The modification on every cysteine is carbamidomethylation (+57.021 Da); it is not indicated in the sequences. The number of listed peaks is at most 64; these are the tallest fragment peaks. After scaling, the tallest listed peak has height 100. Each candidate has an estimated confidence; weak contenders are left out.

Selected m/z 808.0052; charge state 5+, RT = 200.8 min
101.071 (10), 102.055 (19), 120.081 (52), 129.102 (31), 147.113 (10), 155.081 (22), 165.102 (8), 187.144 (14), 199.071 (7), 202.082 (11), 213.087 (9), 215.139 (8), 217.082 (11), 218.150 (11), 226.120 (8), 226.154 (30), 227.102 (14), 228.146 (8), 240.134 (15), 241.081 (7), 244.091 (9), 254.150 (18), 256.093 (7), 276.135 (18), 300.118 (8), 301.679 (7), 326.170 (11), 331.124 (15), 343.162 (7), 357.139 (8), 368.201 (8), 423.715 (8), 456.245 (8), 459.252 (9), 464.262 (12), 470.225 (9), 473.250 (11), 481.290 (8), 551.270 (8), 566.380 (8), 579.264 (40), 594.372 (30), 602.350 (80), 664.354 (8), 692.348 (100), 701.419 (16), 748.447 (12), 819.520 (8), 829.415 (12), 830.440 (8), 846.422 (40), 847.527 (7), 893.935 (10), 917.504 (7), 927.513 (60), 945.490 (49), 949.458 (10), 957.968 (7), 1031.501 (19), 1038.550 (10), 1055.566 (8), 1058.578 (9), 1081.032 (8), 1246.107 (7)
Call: RAS(+79.97)AILPGVLGSETLSNEVFQESEEEKQPEVPSSLAK
Confidence: 99%
Mods: phosphorylation on S3 | Chemical formula: C171H280N45O65P | Precursor mass error: +4.2 ppm | Organism: Homo sapiens
Ion assignments: 101.071 is Q immonium; 102.055 is E immonium; 120.081 is F immonium; 129.102 is y1-18; 147.113 is y1; 155.081 is int PG; 187.144 is int TL-28; 199.071 is int SE-18; 202.082 is int SN; 215.139 is int TL; 217.082 is int SE; 218.150 is y2; 226.120 is int QP; 227.102 is int PE; 228.146 is b2; 244.091 is int NE; 254.150 is int PGV; 276.135 is int FQ; 301.679 is y6(2+); 326.170 is int PEV; 331.124 is int SNE; 343.162 is int NEV; 368.201 is b4-98; 423.715 is b8(2+); 456.245 is int PSSLA; 464.262 is y9(2+); 473.250 is b9(2+); 481.290 is b5-98; 551.270 is a5; 579.264 is b5; 594.372 is b6-98; 602.350 is y6; 664.354 is a6; 692.348 is b6; 701.419 is y7; 748.447 is b8-98; 829.415 is y15(2+); 846.422 is b8; 893.935 is y16(2+); 927.513 is y9; 945.490 is b9; 949.458 is y17-17(2+); 957.968 is y17(2+); 1031.501 is y18(2+); 1038.550 is y10-17; 1055.566 is y10; 1058.578 is b10; 1081.032 is y19(2+)

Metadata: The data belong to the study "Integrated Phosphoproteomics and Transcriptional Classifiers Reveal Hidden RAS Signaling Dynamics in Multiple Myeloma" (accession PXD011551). The sample was prepared from Homo sapiens. Experimental condition: health: multiple myeloma; strain: AMO-1; extract: phosphopeptide enrichment (Fe3+-IMAC). Digestion: trypsin. MS2 spectra: HCD, acquired on Q Exactive Plus.